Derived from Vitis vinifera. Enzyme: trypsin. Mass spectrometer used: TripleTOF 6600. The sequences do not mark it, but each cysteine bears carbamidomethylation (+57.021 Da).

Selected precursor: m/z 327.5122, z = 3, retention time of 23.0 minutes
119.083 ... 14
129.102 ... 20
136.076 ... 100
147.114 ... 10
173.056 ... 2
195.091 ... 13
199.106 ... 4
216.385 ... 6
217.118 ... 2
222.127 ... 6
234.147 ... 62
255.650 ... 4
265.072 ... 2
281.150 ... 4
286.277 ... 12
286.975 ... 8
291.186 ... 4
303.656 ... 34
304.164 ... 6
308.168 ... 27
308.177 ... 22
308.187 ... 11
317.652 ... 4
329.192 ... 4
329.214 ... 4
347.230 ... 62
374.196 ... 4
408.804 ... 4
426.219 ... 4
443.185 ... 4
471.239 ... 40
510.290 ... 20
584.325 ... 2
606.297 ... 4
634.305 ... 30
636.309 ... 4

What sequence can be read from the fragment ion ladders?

With a charge of 3+, the precursor at m/z 327.5122 amounts to 979.515 Da as a neutral molecule.

y series read C-terminus first; origin at water plus a proton (19.018):
y1 147.114: +128.096 = K
y2 234.147: +87.033 = S
y3 347.230: +113.083 = L/I
y4 510.290: +163.060 = Y
Spacing between the final y ion and MH+: 470.23 = an unresolved gap

b series, reading in from the N-terminus, initial value a proton (1.007):
b2 195.091: +194.084 = a gap, perhaps G + H
b3 308.168: +113.077 = L/I
b4 471.239: +163.071 = Y
b5 634.305: +163.066 = Y
Gap between the last b ion and the whole peptide (MH+, less water): 328.21 = an unresolved gap

That gives <194.084>LYYLSK; these steps do not settle the rest. I and L are not distinguished.

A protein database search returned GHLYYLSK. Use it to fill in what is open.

194.084: GH, 194.080 by calculation
Its calculated mass is 979.513 Da, and the precursor gives 979.515.

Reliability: 99%
Annotation: 129.102 is y1-H2O+, 136.076 is immonium Y, 147.114 is y1+, 195.091 is b2+, 217.118 is y2-NH3+, 234.147 is y2+, 255.650 is y4++, 308.168 is b3+, 317.652 is b5++, 329.214 is y3-H2O+, 347.230 is y3+, 374.196 is b6++, 471.239 is b4+, 510.290 is y4+, 606.297 is a5+, 634.305 is b5+